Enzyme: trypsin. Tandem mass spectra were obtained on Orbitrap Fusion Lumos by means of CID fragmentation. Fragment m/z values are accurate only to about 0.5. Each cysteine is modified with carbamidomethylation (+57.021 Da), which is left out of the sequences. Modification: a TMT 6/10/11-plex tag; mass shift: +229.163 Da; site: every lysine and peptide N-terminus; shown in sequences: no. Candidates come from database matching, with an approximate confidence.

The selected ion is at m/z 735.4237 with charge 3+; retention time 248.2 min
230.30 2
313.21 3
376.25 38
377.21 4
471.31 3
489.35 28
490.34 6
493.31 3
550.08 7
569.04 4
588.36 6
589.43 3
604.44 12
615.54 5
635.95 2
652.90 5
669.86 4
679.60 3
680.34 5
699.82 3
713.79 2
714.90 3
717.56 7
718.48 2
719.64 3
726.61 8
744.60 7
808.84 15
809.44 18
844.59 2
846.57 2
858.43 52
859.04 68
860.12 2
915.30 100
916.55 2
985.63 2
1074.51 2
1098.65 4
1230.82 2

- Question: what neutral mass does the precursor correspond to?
  In daltons, 2203.249, from (m/z − 1.00728) × 3.

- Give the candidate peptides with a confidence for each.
  EIAPVFVLMEEEVLK
P(correct): 0.99
Not ruled out: -

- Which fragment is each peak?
  376.25 -> y1 | 377.21 -> y1 isotope | 471.31 -> y2-H2O | 489.35 -> y2 | 490.34 -> y2 isotope | 493.31 -> b7++ | 588.36 -> y3 | 589.43 -> y3 isotope | 615.54 -> b9++ | 717.56 -> y4 | 718.48 -> y4 isotope | 744.60 -> b11++ | 808.84 -> b12++ | 846.57 -> y5 | 858.43 -> b13++ | 915.30 -> b14++ | 985.63 -> b7 | 1098.65 -> b8

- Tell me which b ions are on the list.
  b7, b8, b9, b11, b12, b13 and b14.

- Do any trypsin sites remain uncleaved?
  None were missed.